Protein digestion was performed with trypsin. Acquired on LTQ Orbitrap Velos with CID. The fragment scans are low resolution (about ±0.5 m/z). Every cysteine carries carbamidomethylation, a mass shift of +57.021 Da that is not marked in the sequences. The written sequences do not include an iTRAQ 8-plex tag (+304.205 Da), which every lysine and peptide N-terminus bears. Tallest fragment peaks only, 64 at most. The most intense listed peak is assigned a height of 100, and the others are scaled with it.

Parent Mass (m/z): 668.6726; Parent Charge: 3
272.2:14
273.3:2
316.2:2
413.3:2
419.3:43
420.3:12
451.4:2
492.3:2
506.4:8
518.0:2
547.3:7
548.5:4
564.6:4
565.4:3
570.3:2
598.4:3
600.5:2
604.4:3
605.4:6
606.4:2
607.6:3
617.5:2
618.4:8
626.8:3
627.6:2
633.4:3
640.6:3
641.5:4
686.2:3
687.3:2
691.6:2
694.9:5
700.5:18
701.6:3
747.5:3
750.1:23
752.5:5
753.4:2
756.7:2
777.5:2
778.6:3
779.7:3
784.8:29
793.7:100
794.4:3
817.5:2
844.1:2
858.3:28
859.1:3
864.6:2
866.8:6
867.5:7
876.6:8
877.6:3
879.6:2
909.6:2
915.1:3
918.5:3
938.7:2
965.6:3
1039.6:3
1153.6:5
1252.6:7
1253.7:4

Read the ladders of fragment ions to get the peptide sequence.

Precursor neutral mass is 2002.996 Da (m/z 668.6726, charge state 3+).

The y series is read from the C-terminus and starts from water plus a proton (19.018):
y2 272.2: +253.2 = a gap, perhaps P + R
y3 419.3: +147.1 = F
y4 506.4: +87.1 = S
y5 605.4: +99.0 = V
y6 752.5: +147.1 = perhaps F, or M(+15.99)
y? 965.6: +213.1 = a gap, perhaps G + R, or N + V
Intact peptide (MH+) less the final y ion: 1038.4 = a gap, not read here

b series, N-terminal end first, starting from the mass of a proton (1.007):
b2 547.3: +546.3 = a gap, perhaps E + L/I, or N + Q, after taking off the terminal +304.21
b3 618.4: +71.1 = A
b4 747.5: +129.1 = E
b5 876.6: +129.1 = E
b6 1039.6: +163.0 = Y
b? 1153.6: +114.0 = perhaps N, or G + G
b? 1252.6: +99.0 = V

These steps get as far as [546.3]AEEY[114.0]V[147.1]VSF[253.2], leaving the gaps open.

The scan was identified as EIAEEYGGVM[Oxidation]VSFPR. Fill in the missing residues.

[iTRAQ8plex]-EI weighs 546.332, for the gap of 546.3.
GG weighs 114.043, for the gap of 114.0.
M[Oxidation] weighs 147.035, for the gap of 147.1.
PR weighs 253.154, for the gap of 253.2.
The whole peptide comes to 2002.998 Da, against 2002.996 measured.

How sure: 99%
Marked peaks:
272.2  y2
419.3  y3
506.4  y4
605.4  y5
752.5  y6
965.6  y9
547.3  b2
618.4  b3
747.5  b4
876.6  b5
1039.6  b6
1153.6  b8
1252.6  b9
700.5  b10^2+
750.1  b11^2+
793.7  b12^2+
600.5  b3-H2O
784.8  b12-H2O^2+
858.3  b13-H2O^2+
420.3  y3 isotope
606.4  y5 isotope
753.4  y6 isotope
877.6  b5 isotope
1253.7  b9 isotope